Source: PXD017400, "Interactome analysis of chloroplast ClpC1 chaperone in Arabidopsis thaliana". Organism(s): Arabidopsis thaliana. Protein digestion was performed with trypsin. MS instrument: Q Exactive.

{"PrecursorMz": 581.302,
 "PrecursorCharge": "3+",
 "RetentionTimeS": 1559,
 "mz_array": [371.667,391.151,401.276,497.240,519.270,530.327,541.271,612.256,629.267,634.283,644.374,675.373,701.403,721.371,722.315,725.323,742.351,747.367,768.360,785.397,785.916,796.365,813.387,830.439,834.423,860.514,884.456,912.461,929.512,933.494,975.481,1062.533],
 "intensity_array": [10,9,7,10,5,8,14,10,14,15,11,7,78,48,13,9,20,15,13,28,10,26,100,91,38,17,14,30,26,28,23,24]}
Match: (cam)-NEGRDLAVEGNEIIR
How sure: favoured
Other candidates: NE(cam)GRDLAVEGNEIIR - outside chance
Positional isomers that this scan does not fully resolve.
Precursor neutral mass: 1740.884 Da
Peaks accounted for for the leading candidate: 813.387 (b7), 830.439 (y7), 701.403 (y6), 912.461 (b8), 785.397 (a7), 796.365 (b7-NH3), 929.512 (y8), 742.351 (b6), 629.267 (b5), 644.374 (y5), 785.916 (y14^2+), 725.323 (b6-NH3), 530.327 (y4)